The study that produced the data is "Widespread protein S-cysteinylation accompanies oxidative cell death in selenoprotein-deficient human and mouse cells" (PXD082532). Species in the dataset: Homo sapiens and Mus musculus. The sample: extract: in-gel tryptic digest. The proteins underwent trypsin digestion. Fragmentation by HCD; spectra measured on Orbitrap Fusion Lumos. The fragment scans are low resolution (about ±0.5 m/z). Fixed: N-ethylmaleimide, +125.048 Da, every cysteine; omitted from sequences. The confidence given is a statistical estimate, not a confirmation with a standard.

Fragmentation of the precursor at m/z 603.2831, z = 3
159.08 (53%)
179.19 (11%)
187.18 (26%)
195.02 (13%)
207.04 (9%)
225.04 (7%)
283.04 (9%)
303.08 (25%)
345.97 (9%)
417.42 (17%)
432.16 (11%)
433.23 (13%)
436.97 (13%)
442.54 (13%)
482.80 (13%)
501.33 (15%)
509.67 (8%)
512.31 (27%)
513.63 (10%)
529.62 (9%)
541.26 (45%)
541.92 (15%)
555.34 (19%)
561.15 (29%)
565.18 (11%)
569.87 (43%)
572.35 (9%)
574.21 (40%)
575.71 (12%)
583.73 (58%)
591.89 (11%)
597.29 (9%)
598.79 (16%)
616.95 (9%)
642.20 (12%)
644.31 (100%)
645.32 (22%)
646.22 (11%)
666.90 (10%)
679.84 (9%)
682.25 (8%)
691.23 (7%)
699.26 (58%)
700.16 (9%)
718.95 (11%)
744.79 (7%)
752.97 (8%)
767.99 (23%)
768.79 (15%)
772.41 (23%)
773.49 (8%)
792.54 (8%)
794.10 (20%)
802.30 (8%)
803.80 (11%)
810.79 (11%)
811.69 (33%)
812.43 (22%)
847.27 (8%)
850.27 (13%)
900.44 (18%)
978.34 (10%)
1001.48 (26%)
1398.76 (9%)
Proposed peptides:
1. SVSHGSN[Deamidated]HTQKPDEQR 95%
Formula: C72H114N26O29
Precursor mass error: +1.6 ppm
Matched intensity: 52%
Bonds covered: 11 of 15
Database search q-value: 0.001
Protein's organism: Homo sapiens
Order not fixed by the main ion series: S1-V2, G5-S6, P12-D13, Q15-R16
Labelled peaks:
a2	159.08
b2	187.18
y2	303.08
y3	432.16
y8 2+	501.33
b10-H2O 2+	509.67
y13 3+	512.31
y14 3+	541.26
b6	555.34
y9 2+	569.87
precursor-H2O 3+	597.29
y5	644.31
y5 isotope	645.32
b13-H2O 2+	679.84
y12 2+	699.26
y13 2+	767.99
y6	772.41
y6 isotope	773.49
y14-H2O 2+	802.30
y14 2+	811.69
y7	900.44
y8	1001.48